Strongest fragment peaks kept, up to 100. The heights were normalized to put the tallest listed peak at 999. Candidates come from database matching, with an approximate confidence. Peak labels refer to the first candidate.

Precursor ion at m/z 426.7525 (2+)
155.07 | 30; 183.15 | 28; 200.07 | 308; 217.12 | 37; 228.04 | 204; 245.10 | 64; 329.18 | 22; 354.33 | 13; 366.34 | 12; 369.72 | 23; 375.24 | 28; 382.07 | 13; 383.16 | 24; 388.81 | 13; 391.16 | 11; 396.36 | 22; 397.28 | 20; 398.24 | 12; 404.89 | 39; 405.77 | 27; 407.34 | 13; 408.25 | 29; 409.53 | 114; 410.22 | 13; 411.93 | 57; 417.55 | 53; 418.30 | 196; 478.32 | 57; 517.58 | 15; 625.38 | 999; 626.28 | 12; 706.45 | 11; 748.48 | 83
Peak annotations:
y4: 478.32
y5: 625.38
y6^2: 369.72
b2: 228.04
b3: 375.24
b6: 706.45
a2: 200.07
y5 13C: 626.28
Interpretation: NIFAFIK, very strong
Mods: none | Chemical formula: C43H65N9O9 | Calculated monoisotopic mass: 851.4905 Da | Matched intensity: 63% | Precursor neutral mass: 851.490 Da | Residues the ladder does not order: A4-I6

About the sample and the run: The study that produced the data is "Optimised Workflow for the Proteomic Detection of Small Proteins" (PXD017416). Sample species: Bacillus subtilis subsp. subtilis str. 168. Digestion enzyme: trypsin. MS/MS fragmentation: CID. The fragment scans are low resolution (about ±0.5 m/z).